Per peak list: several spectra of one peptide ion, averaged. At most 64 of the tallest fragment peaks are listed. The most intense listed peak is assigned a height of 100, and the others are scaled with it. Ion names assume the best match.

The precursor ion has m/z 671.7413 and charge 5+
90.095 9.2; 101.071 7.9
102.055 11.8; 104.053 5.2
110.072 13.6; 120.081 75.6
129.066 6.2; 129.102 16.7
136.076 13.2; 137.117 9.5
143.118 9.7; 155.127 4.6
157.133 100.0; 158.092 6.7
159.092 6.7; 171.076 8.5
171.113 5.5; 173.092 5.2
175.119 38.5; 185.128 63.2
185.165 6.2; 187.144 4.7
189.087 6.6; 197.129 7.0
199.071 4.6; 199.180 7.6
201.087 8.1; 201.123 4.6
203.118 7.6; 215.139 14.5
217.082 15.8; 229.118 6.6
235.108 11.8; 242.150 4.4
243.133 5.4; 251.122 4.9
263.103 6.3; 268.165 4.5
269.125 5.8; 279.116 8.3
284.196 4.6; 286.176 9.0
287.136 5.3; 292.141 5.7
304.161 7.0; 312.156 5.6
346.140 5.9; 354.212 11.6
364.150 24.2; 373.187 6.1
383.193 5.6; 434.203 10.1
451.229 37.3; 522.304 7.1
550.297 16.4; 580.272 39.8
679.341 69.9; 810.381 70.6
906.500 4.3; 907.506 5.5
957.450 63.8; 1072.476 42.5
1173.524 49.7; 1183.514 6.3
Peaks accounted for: 175.119 -> y1 +R, 304.161 -> y2 +E, 451.229 -> y3 +F, 580.272 -> y4 +E, 679.341 -> y5 +V, 810.381 -> y6 +M, 957.450 -> y7 +F, 1072.476 -> y8 +D, 1173.524 -> y9 +T, 158.092 -> y1-NH3, 287.136 -> y2-NH3, 434.203 -> y3-NH3, 157.133 -> AL-CO internal, 185.128 -> AL internal, 187.144 -> LT-CO internal, 189.087 -> TD-CO internal, 197.129 -> LT-H2O internal, 199.071 -> TD-H2O internal, 201.123 -> SI internal, 215.139 -> LT internal, 217.082 -> TD internal, 229.118 -> VE internal, 235.108 -> DF-CO internal, 243.133 -> LE internal, 251.122 -> FM-CO internal, 263.103 -> DF internal, 268.165 -> ALT-H2O internal, 279.116 -> FM internal, 286.176 -> ALT internal, 346.140 -> TDF-H2O internal, 364.150 -> TDF internal, 102.055 -> E immonium, 104.053 -> M immonium, 120.081 -> F immonium, 136.076 -> Y immonium
Proposed peptide: VVGGMRASIYNAM[Oxidation]PLEGVK[Label:13C(6)15N(2)]ALTDFMVEFER
Confidence: weak, 50%
Also possible: VVGGM[Oxidation]RASIYNAMPLEGVK[Label:13C(6)15N(2)]ALTDFMVEFER (very weak, 35%)
Localization is not certain.

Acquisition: Sample origin: Escherichia coli. Which fragmentation method? HCD.